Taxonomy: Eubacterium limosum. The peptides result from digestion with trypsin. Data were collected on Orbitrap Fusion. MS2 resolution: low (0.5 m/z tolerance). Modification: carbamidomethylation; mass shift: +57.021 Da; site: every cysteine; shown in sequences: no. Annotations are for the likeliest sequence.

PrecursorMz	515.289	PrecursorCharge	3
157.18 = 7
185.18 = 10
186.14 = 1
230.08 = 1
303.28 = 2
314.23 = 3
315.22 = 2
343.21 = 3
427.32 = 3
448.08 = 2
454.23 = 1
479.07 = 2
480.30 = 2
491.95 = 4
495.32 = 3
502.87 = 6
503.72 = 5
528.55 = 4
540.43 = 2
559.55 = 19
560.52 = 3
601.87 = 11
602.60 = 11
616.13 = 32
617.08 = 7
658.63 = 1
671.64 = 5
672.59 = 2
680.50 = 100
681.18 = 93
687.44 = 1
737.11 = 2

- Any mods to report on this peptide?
  No, none to report.

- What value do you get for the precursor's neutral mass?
  In daltons, 1542.845, from (m/z − 1.00728) × 3.

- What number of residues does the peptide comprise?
  Peptide length = 14 residues.

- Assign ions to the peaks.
  303.28 = y2 +KR | 602.60 = y5 +LAD | 502.87 = y9 2+ | 559.55 = y10 2+ +L | 616.13 = y11 2+ +L | 680.50 = y12 2+ +E | 737.11 = y13 2+ +L | 185.18 = b2 +AL | 314.23 = b3 +E | 427.32 = b4 +L | 540.43 = b5 +L | 528.55 = b10 2+

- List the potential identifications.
  1. ALELLDMVGLADKR | very high, 99%